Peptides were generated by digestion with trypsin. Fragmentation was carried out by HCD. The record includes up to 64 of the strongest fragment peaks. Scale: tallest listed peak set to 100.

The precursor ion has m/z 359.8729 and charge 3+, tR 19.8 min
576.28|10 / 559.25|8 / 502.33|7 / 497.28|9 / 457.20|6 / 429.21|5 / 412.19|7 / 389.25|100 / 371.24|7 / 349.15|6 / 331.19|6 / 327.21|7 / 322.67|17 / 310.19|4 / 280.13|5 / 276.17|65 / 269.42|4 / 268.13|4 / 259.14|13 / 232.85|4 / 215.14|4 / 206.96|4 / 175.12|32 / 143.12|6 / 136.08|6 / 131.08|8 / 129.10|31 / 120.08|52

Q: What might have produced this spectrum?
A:
- FKENGLITR (fairly high)

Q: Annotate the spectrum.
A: 175.12 is y1, 389.25 is y3, 502.33 is y4, 276.17 is b2, 576.28 is b5, 371.24 is y3-H2O, 259.14 is b2-NH3, 559.25 is b5-NH3, 215.14 is int. IT, 120.08 is F immonium

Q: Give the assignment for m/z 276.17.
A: Ion: b2. m/z: 276.17. Corresponds to the first 2 residues (FK), charge 1+.

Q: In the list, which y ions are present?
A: y1, y3 and y4.

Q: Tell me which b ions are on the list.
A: b2 and b5.

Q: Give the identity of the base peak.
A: Identity of m/z 389.25: y3 - the last 3 residues (ITR), charge 1+.